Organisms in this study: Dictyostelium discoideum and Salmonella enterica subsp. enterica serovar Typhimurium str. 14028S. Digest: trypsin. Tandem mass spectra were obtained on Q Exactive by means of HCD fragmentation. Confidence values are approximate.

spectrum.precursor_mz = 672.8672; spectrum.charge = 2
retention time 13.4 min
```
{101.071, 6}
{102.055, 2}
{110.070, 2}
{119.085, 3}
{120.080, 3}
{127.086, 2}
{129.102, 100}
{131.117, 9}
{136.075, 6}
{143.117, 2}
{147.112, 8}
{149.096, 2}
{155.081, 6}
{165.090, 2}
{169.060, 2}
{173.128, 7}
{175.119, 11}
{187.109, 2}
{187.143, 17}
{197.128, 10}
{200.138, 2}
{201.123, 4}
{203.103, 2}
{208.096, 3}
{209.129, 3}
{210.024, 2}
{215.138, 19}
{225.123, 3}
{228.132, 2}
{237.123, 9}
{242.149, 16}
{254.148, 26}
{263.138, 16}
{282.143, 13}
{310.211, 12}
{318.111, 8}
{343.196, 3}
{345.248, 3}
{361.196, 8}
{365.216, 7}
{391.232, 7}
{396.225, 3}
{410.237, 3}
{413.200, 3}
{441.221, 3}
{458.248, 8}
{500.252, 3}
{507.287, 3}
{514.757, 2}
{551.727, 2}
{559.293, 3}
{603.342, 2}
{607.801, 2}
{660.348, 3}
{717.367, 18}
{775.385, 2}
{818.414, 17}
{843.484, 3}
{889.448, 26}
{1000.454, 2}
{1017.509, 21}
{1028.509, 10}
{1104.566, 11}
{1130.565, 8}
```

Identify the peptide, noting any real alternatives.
{"ITIQATGTTPWR": "99%"}

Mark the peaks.
101.071 → Q immonium
175.119 → y1
187.143 → a2
197.128 → b2-H2O
215.138 → b2
310.211 → b3-H2O
343.196 → int. TIQ
361.196 → y2
441.221 → y3-NH3
458.248 → y3
500.252 → y9-H2O++
559.293 → y4
607.801 → y11-NH3++
660.348 → y5
717.367 → y6
818.414 → y7
889.448 → y8
1017.509 → y9

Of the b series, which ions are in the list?
b2.

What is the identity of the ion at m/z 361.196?
The ion observed at m/z 361.196 is y2. It represents the last 2 residues (WR), charge 1+.